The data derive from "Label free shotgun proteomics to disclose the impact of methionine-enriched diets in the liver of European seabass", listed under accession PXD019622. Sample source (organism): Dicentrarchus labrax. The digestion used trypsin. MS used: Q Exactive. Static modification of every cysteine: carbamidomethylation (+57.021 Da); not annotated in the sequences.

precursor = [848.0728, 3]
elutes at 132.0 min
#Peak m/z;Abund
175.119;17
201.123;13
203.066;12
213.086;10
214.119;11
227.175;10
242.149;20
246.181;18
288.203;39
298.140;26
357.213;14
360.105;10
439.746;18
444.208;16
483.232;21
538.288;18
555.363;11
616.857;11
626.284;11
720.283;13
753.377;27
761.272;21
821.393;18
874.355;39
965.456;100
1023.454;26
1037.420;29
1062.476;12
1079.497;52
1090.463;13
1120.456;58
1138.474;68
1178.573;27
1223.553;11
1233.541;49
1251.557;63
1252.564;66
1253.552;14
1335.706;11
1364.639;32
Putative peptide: DDEYTHLYTLIVNPDNTYEVK 0.99
Chemical formula: C114H168N26O40
Monoisotopic mass: 2541.1911 Da
Precursor error: +2.1 ppm
Explained intensity: 76%
Bonds covered: 12 of 20
Protein: Calreticulin (A0A8P4GRU2)
Neutral mass: 2541.197 Da
Stretches of unproven order: D1-E3, Y4-H6, P14-D15, N16-T17, Y18-E19, V20-K21
Annotation:
203.066: a2
213.086: int. PD
214.119: int. VN
227.175: int. LI
246.181: y2
357.213: y3-18
360.105: b3
483.232: y8^2+
538.288: y4
626.284: b10^2+
720.283: int. PDNTYE
753.377: y6
761.272: b6
874.355: b7
965.456: y8
1037.420: b8
1062.476: y9-17
1079.497: y9
1120.456: b9-18
1138.474: b9
1178.573: y10
1223.553: a10
1233.541: b10-18
1251.557: b10
1252.564: b10 M+1
1364.639: b11